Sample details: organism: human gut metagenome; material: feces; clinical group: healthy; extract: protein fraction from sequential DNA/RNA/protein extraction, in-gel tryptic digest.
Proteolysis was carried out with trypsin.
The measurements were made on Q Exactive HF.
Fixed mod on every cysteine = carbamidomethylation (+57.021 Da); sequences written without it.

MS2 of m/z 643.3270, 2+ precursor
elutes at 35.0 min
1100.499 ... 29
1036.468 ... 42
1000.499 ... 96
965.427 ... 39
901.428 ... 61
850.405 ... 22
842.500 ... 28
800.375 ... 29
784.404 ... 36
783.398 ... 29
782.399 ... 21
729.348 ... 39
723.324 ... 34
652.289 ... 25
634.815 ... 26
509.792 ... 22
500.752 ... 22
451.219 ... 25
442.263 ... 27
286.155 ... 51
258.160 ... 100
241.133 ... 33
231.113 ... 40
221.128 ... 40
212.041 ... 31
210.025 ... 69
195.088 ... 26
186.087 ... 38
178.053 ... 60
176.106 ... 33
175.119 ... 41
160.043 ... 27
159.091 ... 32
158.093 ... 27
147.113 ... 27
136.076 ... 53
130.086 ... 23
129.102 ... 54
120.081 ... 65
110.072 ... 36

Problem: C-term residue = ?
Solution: Arginine [R].

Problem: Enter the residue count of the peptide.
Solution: It contains 11 residues.

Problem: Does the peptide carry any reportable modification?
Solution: Nope.

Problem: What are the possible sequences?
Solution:
1. WVVTAGHCISR (prob. 99%)

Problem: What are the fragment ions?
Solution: a2 at 258.160 | y9 at 1000.499 | y8 at 901.428 | b2 at 286.155 | y1 at 175.119 | y6 at 729.348 | Imm-H at 110.072 | Imm-W at 159.091 | y7 at 800.375 | y1-NH3 at 158.093 | precursor-NH3 2+ at 634.815 | y8 2+ at 451.219 | y9 2+ at 500.752

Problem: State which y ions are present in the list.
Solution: y1, y6, y7, y8 and y9.

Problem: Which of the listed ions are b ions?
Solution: b2.

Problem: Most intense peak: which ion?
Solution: Peak m/z 258.160 -> a2: the first 2 residues (WV), charge 1+, minus CO.